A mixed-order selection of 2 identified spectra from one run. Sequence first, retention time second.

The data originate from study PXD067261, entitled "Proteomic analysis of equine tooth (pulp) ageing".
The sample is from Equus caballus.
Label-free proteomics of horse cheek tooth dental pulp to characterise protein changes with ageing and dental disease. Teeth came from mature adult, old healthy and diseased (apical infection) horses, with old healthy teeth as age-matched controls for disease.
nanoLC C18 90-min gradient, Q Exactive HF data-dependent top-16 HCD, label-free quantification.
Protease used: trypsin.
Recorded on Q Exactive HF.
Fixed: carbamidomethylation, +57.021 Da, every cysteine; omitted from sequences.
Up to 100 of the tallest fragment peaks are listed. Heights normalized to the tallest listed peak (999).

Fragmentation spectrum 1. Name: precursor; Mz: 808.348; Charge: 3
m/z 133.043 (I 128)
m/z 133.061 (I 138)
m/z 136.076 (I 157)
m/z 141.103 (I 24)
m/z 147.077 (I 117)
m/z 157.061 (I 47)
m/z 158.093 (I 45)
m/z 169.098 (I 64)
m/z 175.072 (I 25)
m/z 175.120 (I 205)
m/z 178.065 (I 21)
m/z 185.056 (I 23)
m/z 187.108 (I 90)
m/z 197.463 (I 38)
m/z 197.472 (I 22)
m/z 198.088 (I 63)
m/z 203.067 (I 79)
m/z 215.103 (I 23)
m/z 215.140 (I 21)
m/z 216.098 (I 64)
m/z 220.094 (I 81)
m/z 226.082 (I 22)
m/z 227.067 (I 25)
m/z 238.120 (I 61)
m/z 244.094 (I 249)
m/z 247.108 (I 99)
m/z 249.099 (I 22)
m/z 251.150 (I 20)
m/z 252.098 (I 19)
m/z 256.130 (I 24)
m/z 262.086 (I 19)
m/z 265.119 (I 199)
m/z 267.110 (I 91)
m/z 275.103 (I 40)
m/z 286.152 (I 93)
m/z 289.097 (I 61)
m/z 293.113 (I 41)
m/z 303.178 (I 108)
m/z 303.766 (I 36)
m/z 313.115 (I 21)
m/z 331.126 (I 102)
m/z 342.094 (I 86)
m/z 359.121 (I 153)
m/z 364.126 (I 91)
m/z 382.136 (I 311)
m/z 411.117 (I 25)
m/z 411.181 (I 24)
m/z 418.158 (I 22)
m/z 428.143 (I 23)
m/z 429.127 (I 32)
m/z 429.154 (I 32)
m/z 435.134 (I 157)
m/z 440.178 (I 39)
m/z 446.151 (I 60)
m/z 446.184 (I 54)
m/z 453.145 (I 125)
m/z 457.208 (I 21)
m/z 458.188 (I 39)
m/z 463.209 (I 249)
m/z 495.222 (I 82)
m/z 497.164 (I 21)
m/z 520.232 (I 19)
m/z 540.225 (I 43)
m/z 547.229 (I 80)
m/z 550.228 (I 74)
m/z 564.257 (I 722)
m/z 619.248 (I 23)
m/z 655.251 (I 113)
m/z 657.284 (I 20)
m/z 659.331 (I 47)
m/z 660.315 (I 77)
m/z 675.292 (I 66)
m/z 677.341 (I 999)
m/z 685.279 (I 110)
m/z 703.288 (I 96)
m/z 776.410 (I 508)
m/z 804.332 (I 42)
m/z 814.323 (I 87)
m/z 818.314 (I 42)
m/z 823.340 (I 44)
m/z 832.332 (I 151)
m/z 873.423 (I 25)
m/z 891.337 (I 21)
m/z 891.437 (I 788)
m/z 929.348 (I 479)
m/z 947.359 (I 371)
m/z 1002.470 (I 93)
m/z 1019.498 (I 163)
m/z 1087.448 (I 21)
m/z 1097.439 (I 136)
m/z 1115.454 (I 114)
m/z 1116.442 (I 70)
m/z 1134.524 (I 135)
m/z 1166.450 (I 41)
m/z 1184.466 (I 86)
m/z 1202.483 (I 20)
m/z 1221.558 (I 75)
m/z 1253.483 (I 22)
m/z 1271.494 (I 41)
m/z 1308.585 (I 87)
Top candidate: EYCIHEDPASSN[+0.9840]QDVLTCQR (prob. 0.98)
Assignments:
m/z 133.043: Imm-C(cam)
m/z 136.076: Imm-Y
m/z 141.103: int. PA-CO
m/z 147.077: int. SS-CO
m/z 157.061: int. SS-H2O
m/z 158.093: y1-NH3
m/z 169.098: int. PA
m/z 175.072: int. SS
m/z 175.120: y1
m/z 185.056: int. SN[+0.9840]-H2O
m/z 187.108: int. DV-CO
m/z 203.067: int. SN[+0.9840]
m/z 215.103: int. DV
m/z 215.140: int. LT
m/z 216.098: int. N[+0.9840]Q-CO
m/z 238.120: int. PAS-H2O
m/z 244.094: int. N[+0.9840]Q
m/z 249.099: int. HE-H2O
m/z 251.150: int. IH
m/z 256.130: int. PAS
m/z 262.086: int. TC
m/z 265.119: a2
m/z 267.110: int. HE
m/z 275.103: b2-H2O
m/z 286.152: y2-NH3
m/z 289.097: int. CQ
m/z 293.113: b2
m/z 303.178: y2
m/z 313.115: int. SN[+0.9840]Q-H2O
m/z 331.126: int. SN[+0.9840]Q
m/z 359.121: int. N[+0.9840]QD
m/z 364.126: int. HED-H2O
m/z 382.136: int. HED
m/z 411.181: int. CIH
m/z 418.158: int. SSN[+0.9840]Q
m/z 435.134: b3-H2O
m/z 446.151: int. SN[+0.9840]QD
m/z 446.184: y3-NH3
m/z 453.145: b3
m/z 458.188: int. N[+0.9840]QDV
m/z 463.209: y3
m/z 495.222: int. IHED
m/z 540.225: int. CIHE
m/z 547.229: y4-NH3
m/z 564.257: y4
m/z 659.331: y5-H2O
m/z 660.315: y5-NH3
m/z 675.292: a5
m/z 677.341: y5
m/z 685.279: b5-H2O
m/z 703.288: b5
m/z 776.410: y6
m/z 804.332: a6
m/z 814.323: b6-H2O
m/z 832.332: b6
m/z 873.423: y7-H2O
m/z 891.437: y7
m/z 929.348: b7-H2O
m/z 947.359: b7
m/z 1002.470: y8-NH3
m/z 1019.498: y8
m/z 1087.448: a9
m/z 1097.439: b9-H2O
m/z 1115.454: b9
m/z 1116.442: b19-NH3 2+
m/z 1134.524: y9
m/z 1184.466: b10-H2O
m/z 1202.483: b10
m/z 1221.558: y10
m/z 1271.494: b11-H2O
m/z 1308.585: y11
RT (min): 42.4

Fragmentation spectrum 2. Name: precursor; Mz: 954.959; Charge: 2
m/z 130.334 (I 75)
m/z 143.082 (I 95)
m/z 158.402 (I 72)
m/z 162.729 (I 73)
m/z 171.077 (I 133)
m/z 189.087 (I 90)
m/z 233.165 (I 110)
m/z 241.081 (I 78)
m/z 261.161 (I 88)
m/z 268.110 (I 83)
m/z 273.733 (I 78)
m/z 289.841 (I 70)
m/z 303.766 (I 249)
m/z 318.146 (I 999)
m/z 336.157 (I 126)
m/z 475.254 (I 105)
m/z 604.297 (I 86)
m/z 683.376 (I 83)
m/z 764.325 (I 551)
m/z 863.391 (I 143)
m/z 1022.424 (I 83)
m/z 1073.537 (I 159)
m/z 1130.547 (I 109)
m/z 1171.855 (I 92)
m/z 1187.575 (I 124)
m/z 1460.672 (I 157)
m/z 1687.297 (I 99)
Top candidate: STFLGDTGGPLVCQ[+0.9840]QEAK (prob. 0.90); STFLGDTGGPLVCQQ[+0.9840]EAK (prob. 0.10)
These differ only in where the modification sits.
Assignments for the first candidate:
m/z 171.077: b2-H2O
m/z 189.087: b2
m/z 233.165: int. FL-CO
m/z 261.161: int. FL
m/z 318.146: b3-H2O
m/z 336.157: b3
m/z 475.254: y4
m/z 604.297: y5
m/z 764.325: y6
m/z 863.391: y7
m/z 1073.537: y9
m/z 1130.547: y10
m/z 1187.575: y11
m/z 1460.672: y14
RT (min): 51.7